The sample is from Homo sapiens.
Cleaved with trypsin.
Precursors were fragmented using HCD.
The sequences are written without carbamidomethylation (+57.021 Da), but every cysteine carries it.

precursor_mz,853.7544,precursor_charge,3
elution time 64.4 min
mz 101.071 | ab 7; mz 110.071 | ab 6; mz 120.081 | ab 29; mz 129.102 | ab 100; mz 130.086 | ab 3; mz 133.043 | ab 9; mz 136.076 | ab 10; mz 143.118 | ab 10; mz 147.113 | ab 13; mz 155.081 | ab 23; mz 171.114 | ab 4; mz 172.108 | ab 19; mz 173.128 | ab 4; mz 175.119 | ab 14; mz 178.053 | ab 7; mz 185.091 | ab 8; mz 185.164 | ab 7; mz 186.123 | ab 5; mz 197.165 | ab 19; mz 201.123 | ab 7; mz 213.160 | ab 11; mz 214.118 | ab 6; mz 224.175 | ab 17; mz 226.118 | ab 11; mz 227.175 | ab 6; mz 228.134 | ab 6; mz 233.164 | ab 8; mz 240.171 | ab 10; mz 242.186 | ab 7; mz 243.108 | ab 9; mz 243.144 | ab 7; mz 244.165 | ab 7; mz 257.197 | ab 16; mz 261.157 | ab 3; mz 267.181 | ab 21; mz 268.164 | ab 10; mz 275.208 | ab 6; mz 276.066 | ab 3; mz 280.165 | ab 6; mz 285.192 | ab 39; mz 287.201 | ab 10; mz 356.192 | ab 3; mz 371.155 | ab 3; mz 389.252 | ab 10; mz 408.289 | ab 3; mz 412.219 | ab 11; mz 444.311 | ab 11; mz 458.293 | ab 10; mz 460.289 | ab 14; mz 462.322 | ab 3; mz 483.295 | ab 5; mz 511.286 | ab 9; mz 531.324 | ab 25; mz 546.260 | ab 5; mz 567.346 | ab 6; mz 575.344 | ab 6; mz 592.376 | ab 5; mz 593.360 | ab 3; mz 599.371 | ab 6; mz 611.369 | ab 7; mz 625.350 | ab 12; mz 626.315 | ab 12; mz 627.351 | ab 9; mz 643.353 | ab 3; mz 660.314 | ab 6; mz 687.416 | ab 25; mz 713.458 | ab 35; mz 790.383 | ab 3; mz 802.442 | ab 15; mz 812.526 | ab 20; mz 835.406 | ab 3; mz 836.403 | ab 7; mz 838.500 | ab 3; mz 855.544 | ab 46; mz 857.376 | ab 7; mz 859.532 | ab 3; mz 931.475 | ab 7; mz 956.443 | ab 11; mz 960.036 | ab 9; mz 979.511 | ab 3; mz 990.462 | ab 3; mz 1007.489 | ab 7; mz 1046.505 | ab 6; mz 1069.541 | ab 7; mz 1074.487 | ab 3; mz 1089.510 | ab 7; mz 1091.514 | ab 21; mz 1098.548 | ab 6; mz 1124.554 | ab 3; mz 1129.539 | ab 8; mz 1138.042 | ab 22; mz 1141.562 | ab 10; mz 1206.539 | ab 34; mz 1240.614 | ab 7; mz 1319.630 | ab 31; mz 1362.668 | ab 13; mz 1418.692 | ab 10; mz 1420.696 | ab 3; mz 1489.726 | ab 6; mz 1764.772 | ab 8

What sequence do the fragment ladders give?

In neutral form, the 3+ precursor at m/z 853.7544 has a mass of 2558.241 Da.

Beginning at water plus a proton (19.018), read the y ions from the C-terminus:
y1 147.113: +128.095 = K
y2 275.208: +128.095 = K
y3 389.252: +114.044 = N
y4 460.289: +71.037 = A
y5 531.324: +71.035 = A
y 687.416: +156.092 = a gap that could be R, or G + V
y 802.442: +115.026 = D
y 931.475: +129.033 = E
y 1091.514: +160.039 = C(+57.02)
y 1206.539: +115.025 = D
y 1319.630: +113.091 = L/I
y 1418.692: +99.062 = V
y 1489.726: +71.034 = A
y 1764.772: +275.046 = a gap that could be C(+57.02) + D
The last y ion falls 794.48 short of MH+, which corresponds to an open gap

b ladder (N-terminus first), start = proton (1.007):
b1 172.108: +171.101 = K with the terminal +43.01
b2 285.192: +113.084 = L/I
b 1141.562: +856.370 = an open gap

The complement of y 1764.772 lies 510.29 from b 285.192: an open gap

The steps fix [Carbamyl]-KL{510.29}{275.046}AVLDCED{156.092}AANKK, where a mass stands for residues that they leave open. L is written for L/I.

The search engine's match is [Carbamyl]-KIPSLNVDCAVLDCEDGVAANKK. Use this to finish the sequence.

PSLNV weighs 510.280, for the gap of 510.29.
DC[Carbamidomethyl] weighs 275.058, for the gap of 275.046.
GV weighs 156.090, for the gap of 156.092.
Peptide mass: 2558.247 Da (calculated).

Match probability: 0.99
Peak identities: [(129.102, "y1-H2O"), (285.192, "b2"), (1206.539, "y11"), (1319.630, "y12"), (687.416, "y7"), (531.324, "y5"), (1138.042, "y21^2"), (1091.514, "y10"), (267.181, "b2-H2O"), (172.108, "b1"), (257.197, "a2"), (802.442, "y8"), (460.289, "y4"), (147.113, "y1"), (626.315, "internal PSLNVD"), (412.219, "internal PSLN"), (956.443, "b17-H2O^2"), (1418.692, "y13"), (389.252, "y3"), (1141.562, "b10"), (268.164, "b2-NH3"), (133.043, "imm C(cam)"), (511.286, "internal PSLNV"), (1764.772, "y16"), (1129.539, "y21-NH3^2"), (931.475, "y9"), (1089.510, "y20^2"), (660.314, "y12^2"), (228.134, "internal GVA"), (1489.726, "y14"), (275.208, "y2"), (546.260, "y10^2"), (356.192, "internal VAAN"), (130.086, "y1-NH3"), (1074.487, "y10-NH3"), (1124.554, "b10-NH3")]